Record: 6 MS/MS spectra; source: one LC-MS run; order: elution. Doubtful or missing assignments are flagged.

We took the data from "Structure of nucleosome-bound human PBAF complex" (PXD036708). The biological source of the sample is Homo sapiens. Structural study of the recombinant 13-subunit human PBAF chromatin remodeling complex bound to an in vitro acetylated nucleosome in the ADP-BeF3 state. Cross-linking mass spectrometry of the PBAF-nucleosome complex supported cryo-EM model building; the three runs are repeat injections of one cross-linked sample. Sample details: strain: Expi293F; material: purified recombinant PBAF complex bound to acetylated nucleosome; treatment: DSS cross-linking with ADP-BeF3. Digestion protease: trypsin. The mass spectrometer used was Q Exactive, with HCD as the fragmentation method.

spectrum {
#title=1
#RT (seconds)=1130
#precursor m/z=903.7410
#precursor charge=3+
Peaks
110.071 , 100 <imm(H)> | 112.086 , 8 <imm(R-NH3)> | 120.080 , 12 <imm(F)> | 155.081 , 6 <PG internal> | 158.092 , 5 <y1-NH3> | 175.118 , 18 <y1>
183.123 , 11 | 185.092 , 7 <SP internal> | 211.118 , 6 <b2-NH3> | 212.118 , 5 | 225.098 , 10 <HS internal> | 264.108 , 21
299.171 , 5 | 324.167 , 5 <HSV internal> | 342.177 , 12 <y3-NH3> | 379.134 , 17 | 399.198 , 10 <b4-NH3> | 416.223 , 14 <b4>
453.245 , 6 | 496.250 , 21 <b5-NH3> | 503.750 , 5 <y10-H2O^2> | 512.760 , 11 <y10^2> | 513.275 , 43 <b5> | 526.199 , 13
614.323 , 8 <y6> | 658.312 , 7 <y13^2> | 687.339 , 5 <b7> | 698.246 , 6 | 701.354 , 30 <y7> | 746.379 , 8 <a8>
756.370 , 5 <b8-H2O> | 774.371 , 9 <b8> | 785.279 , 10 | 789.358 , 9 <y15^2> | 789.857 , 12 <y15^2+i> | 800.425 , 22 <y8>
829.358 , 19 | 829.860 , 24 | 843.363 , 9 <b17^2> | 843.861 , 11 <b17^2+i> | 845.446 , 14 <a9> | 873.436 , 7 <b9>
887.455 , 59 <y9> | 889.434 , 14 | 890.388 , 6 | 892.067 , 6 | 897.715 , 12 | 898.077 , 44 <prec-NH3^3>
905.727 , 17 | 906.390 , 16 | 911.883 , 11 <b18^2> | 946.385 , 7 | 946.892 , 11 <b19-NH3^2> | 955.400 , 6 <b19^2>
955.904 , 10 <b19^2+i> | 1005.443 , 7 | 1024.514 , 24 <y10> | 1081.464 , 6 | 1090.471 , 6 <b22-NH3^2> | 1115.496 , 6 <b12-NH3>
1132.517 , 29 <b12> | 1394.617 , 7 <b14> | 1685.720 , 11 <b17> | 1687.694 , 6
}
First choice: RATSPSSSVSGDFDD[-18.0106]GHHSVSTPGPSR
Confidence: good
Organism: Homo sapiens; Stretches of unproven order: R1-S4, S10-D12, F13-D14, D15-H17, T22-S26

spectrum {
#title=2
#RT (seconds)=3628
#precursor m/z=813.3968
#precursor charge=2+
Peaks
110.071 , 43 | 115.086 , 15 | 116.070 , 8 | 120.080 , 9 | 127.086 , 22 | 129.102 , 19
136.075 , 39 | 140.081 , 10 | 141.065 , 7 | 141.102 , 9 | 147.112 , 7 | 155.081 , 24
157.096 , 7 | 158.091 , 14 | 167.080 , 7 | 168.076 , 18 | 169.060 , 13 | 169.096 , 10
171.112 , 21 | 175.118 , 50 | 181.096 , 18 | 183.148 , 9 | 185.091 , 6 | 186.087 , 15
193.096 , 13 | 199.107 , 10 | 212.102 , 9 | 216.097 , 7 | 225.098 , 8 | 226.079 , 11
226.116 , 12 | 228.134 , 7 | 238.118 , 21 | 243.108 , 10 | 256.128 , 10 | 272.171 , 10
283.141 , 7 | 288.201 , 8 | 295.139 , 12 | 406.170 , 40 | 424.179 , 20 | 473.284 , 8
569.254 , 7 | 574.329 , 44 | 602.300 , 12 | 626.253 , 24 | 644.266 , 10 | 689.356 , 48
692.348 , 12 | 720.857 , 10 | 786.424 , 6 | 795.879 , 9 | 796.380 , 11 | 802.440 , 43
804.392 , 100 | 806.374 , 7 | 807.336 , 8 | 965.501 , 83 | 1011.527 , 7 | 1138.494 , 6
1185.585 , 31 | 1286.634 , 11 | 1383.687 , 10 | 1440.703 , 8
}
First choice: no confident match

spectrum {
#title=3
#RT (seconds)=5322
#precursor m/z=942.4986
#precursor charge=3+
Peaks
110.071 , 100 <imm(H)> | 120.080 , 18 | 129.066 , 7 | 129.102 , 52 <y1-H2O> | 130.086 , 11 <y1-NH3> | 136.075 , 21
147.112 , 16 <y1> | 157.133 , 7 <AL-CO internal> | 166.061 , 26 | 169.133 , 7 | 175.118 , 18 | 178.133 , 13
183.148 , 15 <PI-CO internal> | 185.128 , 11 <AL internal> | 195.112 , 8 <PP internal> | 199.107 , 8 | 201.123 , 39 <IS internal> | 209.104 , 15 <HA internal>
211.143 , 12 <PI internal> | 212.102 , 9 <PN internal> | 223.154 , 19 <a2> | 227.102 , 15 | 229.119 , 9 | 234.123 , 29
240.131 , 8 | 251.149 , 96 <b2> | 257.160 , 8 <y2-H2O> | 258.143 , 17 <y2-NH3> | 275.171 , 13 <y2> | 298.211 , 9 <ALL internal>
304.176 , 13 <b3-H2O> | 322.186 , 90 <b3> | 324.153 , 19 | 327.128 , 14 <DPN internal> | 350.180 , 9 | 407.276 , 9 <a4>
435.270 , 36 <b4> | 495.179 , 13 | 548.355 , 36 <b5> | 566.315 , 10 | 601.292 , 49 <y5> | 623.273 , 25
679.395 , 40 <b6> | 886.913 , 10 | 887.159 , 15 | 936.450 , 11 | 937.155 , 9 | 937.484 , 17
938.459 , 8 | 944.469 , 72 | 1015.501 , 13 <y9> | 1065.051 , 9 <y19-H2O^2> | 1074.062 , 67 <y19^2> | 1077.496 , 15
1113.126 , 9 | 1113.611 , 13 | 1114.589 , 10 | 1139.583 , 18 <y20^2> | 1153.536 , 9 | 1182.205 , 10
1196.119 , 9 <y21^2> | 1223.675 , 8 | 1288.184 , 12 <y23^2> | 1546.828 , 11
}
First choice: LHALLMPPEPIIINHVISVDPNDQK + a sodium ion in place of a proton (+21.982 Da) (site open)
Confidence: tentative

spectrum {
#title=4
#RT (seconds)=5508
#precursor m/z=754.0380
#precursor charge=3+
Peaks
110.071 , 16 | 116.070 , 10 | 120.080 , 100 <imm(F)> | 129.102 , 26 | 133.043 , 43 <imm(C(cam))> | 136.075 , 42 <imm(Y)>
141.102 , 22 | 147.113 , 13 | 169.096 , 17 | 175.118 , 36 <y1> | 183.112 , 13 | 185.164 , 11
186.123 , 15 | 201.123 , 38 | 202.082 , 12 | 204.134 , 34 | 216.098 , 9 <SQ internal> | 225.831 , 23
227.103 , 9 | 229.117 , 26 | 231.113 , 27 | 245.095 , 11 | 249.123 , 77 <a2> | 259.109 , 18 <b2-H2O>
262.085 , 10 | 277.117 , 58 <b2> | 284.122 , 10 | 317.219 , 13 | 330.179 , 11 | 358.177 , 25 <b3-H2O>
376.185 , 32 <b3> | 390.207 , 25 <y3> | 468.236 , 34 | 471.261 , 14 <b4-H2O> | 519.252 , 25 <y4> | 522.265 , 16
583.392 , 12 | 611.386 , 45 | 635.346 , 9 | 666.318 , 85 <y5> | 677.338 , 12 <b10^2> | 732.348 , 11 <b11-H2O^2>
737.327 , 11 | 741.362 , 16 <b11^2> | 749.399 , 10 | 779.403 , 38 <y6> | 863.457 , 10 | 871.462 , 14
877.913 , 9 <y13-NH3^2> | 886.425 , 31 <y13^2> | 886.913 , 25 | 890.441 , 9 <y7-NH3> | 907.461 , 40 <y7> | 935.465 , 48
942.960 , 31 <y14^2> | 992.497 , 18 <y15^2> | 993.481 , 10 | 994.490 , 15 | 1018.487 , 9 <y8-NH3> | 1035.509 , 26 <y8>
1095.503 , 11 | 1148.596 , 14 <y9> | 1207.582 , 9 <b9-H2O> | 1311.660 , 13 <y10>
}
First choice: EFVIC[+57.0215]DK[+57.0215]YLQQIFESQR
Confidence: tentative
Close rivals: EFVIC[+57.0215]D[+57.0215]KYLQQIFESQR - speculative

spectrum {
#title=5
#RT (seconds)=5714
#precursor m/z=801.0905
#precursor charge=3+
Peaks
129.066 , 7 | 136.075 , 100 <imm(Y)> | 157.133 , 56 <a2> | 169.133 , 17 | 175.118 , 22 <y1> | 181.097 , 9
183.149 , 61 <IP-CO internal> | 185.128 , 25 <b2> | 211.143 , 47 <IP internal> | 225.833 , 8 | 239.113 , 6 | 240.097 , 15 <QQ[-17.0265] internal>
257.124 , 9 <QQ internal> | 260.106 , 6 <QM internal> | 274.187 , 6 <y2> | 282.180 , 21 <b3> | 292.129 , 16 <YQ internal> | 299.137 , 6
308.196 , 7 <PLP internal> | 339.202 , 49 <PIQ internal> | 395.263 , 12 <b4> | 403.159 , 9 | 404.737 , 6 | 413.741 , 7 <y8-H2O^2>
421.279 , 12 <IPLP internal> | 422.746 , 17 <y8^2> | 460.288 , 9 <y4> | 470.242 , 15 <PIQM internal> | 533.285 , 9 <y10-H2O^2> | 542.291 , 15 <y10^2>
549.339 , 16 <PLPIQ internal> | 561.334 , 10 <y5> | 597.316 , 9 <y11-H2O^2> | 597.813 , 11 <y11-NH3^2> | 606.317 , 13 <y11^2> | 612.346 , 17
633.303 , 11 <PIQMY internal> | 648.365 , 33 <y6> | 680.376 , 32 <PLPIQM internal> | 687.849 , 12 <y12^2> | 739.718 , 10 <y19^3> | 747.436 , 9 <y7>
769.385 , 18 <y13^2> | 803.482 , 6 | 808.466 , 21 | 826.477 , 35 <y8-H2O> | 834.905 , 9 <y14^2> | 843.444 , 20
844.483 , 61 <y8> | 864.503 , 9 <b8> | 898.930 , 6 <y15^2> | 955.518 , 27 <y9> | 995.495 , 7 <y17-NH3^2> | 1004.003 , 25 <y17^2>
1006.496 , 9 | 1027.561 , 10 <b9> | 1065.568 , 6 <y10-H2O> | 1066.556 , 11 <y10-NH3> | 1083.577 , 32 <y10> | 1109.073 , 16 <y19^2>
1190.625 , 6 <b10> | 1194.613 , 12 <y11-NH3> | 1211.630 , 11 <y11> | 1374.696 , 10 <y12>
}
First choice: AIPLPIQMYYQQQ[-17.0265]PVSTSVVR
Confidence: tentative
Close rivals: AIPLPIQMYYQQ[-17.0265]QPVSTSVVR - speculative

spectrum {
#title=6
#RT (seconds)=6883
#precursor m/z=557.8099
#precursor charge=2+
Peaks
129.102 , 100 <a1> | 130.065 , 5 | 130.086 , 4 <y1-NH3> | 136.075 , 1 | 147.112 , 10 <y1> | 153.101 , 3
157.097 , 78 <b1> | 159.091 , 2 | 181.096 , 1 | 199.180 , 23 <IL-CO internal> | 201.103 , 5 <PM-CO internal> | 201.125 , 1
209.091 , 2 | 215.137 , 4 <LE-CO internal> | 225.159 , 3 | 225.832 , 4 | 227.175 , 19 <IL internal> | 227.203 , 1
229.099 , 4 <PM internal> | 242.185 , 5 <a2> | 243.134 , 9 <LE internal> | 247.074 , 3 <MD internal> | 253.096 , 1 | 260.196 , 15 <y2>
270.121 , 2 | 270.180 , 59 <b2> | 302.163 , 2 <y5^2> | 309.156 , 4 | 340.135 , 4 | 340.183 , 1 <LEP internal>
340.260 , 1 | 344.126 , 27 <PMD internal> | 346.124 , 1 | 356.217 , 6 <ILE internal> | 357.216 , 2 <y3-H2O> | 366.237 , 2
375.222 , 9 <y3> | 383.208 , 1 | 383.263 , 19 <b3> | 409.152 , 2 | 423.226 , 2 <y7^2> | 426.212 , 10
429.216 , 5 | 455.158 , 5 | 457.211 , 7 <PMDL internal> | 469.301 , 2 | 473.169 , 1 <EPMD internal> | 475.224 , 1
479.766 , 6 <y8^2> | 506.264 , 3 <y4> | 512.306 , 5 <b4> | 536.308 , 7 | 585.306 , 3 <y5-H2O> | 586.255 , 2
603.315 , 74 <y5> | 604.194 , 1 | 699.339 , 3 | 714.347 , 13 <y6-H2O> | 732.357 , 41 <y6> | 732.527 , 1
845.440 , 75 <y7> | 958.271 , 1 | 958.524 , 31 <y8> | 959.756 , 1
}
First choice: [+43.0058]-IILEPMDLK
Confidence: good
Organism: Homo sapiens; Stretches of unproven order: none